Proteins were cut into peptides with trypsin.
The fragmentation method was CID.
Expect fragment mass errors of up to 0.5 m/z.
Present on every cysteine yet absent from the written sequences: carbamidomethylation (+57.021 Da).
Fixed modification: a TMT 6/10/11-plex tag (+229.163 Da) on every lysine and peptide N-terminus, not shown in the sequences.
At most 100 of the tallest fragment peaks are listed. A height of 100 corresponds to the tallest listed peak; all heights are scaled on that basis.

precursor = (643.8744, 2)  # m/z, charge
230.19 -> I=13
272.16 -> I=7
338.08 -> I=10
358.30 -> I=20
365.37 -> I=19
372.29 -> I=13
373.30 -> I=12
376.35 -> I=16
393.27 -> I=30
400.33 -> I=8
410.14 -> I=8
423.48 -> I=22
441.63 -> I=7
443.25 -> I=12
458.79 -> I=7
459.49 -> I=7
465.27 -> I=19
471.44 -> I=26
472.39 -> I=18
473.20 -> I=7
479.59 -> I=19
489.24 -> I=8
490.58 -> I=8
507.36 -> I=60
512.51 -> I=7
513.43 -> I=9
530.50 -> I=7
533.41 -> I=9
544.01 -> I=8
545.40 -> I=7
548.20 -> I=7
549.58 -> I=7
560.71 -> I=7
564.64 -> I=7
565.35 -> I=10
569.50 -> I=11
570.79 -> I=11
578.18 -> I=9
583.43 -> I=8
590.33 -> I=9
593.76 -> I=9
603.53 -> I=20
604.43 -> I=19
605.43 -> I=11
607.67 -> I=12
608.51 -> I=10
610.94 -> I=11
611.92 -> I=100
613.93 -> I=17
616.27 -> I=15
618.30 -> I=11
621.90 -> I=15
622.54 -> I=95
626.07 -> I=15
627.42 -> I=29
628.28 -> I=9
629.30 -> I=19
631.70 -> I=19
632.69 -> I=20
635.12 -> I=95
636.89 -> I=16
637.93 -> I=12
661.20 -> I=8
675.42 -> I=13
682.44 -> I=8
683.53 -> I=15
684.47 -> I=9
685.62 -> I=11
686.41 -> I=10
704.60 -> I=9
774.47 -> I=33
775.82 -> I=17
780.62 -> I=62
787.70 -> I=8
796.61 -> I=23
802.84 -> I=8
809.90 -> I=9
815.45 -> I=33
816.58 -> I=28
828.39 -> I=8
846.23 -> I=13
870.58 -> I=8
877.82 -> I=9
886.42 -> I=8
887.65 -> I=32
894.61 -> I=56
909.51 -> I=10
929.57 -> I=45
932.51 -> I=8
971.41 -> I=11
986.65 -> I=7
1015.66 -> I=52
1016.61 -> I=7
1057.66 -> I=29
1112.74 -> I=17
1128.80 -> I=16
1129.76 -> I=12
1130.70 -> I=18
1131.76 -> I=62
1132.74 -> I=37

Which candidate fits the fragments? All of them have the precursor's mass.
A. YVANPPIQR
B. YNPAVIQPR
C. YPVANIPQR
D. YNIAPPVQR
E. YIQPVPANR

Pick B, YNPAVIQPR. Matches (b and y ions) = 5 for A, 15 for B, 9 for C, 5 for D and 3 for E.

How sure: confident
Interpreted peaks: parent-H2O++ (635.12), y7 (780.62), b2 (507.36), y8 (894.61), b7 (1015.66), b5 (774.47), b6 (887.65), b1 (393.27), a1 (365.37), b3 (604.43), b8 (1112.74), y6 (683.53), b4 (675.42), y4 (513.43), y3 (400.33), b6-NH3 (870.58), b2-H2O (489.24), b7 iso1 (1016.61), y2 (272.16)